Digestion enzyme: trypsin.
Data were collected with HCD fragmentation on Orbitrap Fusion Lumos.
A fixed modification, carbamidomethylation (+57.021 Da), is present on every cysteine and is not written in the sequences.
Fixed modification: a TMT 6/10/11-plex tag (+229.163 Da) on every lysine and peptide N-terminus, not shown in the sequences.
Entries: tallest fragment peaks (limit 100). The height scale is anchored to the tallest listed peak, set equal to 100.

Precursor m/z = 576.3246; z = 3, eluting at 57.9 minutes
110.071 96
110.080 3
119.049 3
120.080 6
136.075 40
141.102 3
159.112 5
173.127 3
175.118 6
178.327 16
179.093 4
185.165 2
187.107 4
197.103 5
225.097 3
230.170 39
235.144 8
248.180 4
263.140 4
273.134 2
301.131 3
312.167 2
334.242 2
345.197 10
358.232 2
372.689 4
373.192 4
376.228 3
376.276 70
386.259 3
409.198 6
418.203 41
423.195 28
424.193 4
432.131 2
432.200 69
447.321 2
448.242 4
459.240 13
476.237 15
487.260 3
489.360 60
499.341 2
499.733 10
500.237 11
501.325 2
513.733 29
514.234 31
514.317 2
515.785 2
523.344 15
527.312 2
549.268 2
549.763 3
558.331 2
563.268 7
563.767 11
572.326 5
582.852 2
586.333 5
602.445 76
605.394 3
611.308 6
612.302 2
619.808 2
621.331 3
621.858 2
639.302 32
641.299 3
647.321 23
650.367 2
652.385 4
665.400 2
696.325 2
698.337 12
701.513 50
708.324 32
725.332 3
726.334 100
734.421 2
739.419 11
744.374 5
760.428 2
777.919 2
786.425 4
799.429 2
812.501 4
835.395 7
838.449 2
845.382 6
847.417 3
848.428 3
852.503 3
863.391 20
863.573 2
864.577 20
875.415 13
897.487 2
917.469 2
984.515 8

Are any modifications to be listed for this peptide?
Nope.

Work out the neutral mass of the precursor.
Applying (m/z − 1.00728) × 3 yields 1725.952 Da.

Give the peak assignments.
- Imm-H, 110.071
- Imm-Y, 136.075
- internal SH-28, 197.103
- internal SH, 225.097
- whole tag, 230.170
- internal YV-28, 235.144
- internal YV, 263.140
- internal HY-28, 273.134
- internal HY, 301.131
- b1, 345.197
- y1, 376.276
- b5-18^2, 423.195
- b5^2, 432.200
- a2, 448.242
- b2, 476.237
- y2, 489.360
- y6^2, 501.325
- b6^2, 513.733
- b6^2 isotope, 514.234
- b7^2, 563.268
- y3, 602.445
- a3, 611.308
- b8^2, 619.808
- b3, 639.302
- a4, 698.337
- y4, 701.513
- b4-18, 708.324
- b4, 726.334
- a5, 835.395
- b5-18, 845.382
- b5, 863.391
- y5, 864.577

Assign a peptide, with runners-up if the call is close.
#1 DMYSHYVLLK (firm)

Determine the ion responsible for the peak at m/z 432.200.
The peak at m/z 432.200 comes from b5^2, that is, the first 5 residues (DMYSH), charge 2+.

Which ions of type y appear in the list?
y1, y2, y3, y4, y5 and y6.

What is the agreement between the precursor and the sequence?
Theoretical m/z = 576.3249, thus error = -0.6 ppm.